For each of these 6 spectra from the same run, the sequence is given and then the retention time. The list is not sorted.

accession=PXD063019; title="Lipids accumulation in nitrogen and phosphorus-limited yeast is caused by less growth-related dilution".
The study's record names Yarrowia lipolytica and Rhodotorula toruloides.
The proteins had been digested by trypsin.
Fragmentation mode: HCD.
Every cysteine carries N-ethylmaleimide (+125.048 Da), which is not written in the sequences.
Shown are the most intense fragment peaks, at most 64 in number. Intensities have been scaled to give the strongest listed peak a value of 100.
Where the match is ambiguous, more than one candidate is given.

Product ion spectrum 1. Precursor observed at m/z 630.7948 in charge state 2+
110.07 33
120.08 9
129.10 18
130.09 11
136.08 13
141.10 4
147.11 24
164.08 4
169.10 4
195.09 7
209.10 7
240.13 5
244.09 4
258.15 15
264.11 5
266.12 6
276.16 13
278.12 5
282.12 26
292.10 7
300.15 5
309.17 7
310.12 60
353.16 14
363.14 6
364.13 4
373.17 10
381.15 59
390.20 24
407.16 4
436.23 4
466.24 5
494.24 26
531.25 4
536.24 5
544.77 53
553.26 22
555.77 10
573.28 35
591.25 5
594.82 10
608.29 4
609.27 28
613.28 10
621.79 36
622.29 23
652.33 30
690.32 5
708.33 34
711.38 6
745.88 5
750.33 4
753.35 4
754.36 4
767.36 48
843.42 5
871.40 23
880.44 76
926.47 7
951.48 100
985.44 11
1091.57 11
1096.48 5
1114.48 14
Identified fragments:
ion	m/z
y1 +K	147.11
y2 +E	276.16
y3 +N	390.20
y4 +Y	553.26
y5 +V	652.33
y6 +D	767.36
y7 +I	880.44
y8 +A	951.48
y9²⁺ +H	544.77
y10²⁺ +G	573.28
b3 +DGH	310.12
b4 +A	381.15
b5 +I	494.24
b6 +D	609.27
b7 +V	708.33
b8 +Y	871.40
b9 +N	985.44
b10 +E	1114.48
y1-H2O	129.10
y1-NH3	130.09
y2-H2O	258.15
y3-NH3	373.17
y4-NH3	536.24
y6-NH3	750.33
b3-H2O	292.10
b4-H2O	363.14
b6-H2O	591.25
b7-H2O	690.32
b10-H2O	1096.48
a3	282.12
a4	353.16
a5	466.24
prec-H2O²⁺	621.79
prec-NH3²⁺	622.29
internal GH	195.09
internal HA	209.10
internal NE	244.09
internal GHA	266.12
internal YN	278.12
internal YNE	407.16
immonium H	110.07
immonium Y	136.08
Proposed sequence: DGHAIDVYNEK
Certainty: high
RT: 50.5 min

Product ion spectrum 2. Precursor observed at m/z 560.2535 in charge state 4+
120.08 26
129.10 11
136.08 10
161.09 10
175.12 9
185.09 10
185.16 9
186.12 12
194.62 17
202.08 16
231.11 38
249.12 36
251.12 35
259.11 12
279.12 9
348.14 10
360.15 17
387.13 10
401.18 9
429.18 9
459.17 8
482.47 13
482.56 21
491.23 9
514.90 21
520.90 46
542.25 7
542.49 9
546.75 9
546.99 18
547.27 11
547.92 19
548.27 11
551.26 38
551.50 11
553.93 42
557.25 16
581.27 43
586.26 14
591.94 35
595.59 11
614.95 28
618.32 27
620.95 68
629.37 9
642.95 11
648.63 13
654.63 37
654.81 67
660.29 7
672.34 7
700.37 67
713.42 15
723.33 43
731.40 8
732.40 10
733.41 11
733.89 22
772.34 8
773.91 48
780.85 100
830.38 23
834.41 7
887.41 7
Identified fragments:
ion	m/z
y1 +R	175.12
y3²⁺ +GR	194.62
y10²⁺	581.27
y11²⁺ +F	654.81
y12²⁺ +H	723.33
y12³⁺	482.56
y13²⁺ +D	780.85
y13³⁺	520.90
y14²⁺ +V	830.38
y14³⁺	553.93
y15²⁺ +N	887.41
y15³⁺	591.94
y16³⁺ +S	620.95
y17³⁺ +T	654.63
y17⁴⁺	491.23
y13-NH3²⁺	772.34
b2-H2O	259.11
b3-H2O	360.15
b6-H2O	660.29
a2	249.12
internal SN	202.08
immonium F	120.08
Proposed sequence: EFTSNVDHFGWQTGEDGRR
Certainty: high
RT: 47.2 min

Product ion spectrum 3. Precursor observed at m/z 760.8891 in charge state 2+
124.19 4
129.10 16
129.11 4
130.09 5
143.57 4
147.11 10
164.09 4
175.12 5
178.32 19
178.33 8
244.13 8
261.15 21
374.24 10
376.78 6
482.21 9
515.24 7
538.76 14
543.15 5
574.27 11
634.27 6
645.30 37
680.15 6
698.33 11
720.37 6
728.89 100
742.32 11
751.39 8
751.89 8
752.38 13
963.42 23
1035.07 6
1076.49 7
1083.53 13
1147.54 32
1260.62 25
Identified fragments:
ion	m/z
y1 +K	147.11
y2 +N	261.15
y3 +L	374.24
b5	634.27
b8 +TVE	963.42
b8²⁺	482.21
b9 +L	1076.49
b9²⁺	538.76
b10 +A	1147.54
b10²⁺	574.27
b11 +L	1260.62
y1-H2O	129.10
y1-NH3	130.09
y2-NH3	244.13
a1	129.11
prec-CH4SO²⁺	728.89
prec-H2O²⁺	751.89
prec-NH3²⁺	752.38
Proposed sequence: RQM[Oxidation]SDTVELALNK
Certainty: high
RT: 38.4 min

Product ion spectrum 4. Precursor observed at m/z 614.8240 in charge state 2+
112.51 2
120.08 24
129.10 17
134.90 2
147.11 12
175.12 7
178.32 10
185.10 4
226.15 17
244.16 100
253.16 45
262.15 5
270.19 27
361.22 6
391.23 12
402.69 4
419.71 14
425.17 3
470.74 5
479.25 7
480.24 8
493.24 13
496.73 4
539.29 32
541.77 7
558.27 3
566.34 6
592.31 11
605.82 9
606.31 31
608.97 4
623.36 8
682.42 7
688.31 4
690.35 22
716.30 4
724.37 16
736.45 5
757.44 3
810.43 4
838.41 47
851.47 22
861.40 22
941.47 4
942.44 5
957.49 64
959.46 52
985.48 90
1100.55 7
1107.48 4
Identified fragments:
ion	m/z
y1 +K	147.11
y2 +P	244.16
y3 +F	391.23
y6 +GQN	690.35
y9 +PGD	959.46
y9²⁺	480.24
b2 +IR	270.19
b5 +PGD	539.29
b7 +GQ	724.37
b8 +N	838.41
b8²⁺	419.71
b9 +F	985.48
b9²⁺	493.24
b10²⁺ +P	541.77
y1-H2O	129.10
y2-H2O	226.15
b2-NH3	253.16
a9	957.49
prec-H2O²⁺	605.82
prec-NH3²⁺	606.31
immonium F	120.08
Proposed sequence: IRPGDGQNFPK
Certainty: high
RT: 46.4 min

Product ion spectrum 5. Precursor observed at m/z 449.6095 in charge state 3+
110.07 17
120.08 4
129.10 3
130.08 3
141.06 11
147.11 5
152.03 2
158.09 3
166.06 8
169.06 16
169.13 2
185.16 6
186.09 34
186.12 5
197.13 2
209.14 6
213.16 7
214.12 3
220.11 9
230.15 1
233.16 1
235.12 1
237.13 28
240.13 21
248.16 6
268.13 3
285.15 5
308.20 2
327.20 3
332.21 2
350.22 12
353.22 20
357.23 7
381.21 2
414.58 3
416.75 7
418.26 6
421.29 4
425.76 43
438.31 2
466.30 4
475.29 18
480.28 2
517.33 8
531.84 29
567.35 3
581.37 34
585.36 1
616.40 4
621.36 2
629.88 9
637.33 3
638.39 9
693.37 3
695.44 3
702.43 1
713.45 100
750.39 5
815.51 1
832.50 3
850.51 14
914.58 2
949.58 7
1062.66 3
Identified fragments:
ion	m/z
y1 +K	147.11
y2 +T	248.16
y4 +GL	418.26
y5 +V	517.33
y6 +V	616.40
y7 +P	713.45
y7²⁺	357.23
y8 +H	850.51
y8²⁺	425.76
y9 +V	949.58
y9²⁺	475.29
y10 +L	1062.66
y10²⁺	531.84
y11²⁺ +V	581.37
y12²⁺ +N	638.39
b2 +AN	186.09
b3 +V	285.15
y1-H2O	129.10
y1-NH3	130.08
y2-H2O	230.15
y7-H2O	695.44
y8-H2O	832.50
y8-H2O²⁺	416.75
y12-NH3²⁺	629.88
b2-NH3	169.06
b3-NH3	268.13
b4-NH3	381.21
b5-NH3	480.28
a2	158.09
internal PV-CO	169.13
internal VL-CO	185.16
internal NV-CO	186.12
internal PV	197.13
internal VH-CO	209.14
internal VL	213.16
internal NV	214.12
internal HP	235.12
internal VH	237.13
internal NVL	327.20
internal LVH	350.22
internal PVVG	353.22
internal PVVGL	466.30
internal PVVGLT	567.35
immonium H	110.07
Proposed sequence: ANVLVHPVVGLTK
Certainty: high
RT: 51.7 min

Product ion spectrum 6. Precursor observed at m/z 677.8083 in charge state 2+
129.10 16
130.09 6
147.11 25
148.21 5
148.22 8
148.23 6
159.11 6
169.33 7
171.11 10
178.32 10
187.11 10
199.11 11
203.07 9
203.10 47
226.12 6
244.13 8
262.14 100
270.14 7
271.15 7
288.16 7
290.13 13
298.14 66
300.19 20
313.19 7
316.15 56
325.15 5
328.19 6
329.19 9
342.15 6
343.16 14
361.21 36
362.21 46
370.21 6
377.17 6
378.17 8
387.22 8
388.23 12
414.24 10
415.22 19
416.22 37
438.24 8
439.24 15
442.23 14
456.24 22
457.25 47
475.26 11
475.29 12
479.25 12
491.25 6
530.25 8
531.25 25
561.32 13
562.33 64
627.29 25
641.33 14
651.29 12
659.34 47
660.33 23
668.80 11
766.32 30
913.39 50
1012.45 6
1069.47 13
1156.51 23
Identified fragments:
ion	m/z
y1 +K	147.11
y5	479.25
y7 +GD	651.29
y8 +N[Deamidated]	766.32
y9 +F	913.39
y10 +V	1012.45
y11 +G	1069.47
y12 +S	1156.51
y13²⁺ +P	627.29
b2 +TP	199.11
b4 +SG	343.16
b5 +V	442.23
y1-H2O	129.10
y1-NH3	130.09
b4-H2O	325.15
a2	171.11
a5	414.24
prec-H2O²⁺	668.80
internal SGV-H2O	226.12
internal SGV	244.13
Proposed sequence: TPSGVFN[Deamidated]GDSGSTK
Certainty: high
RT: 30.9 min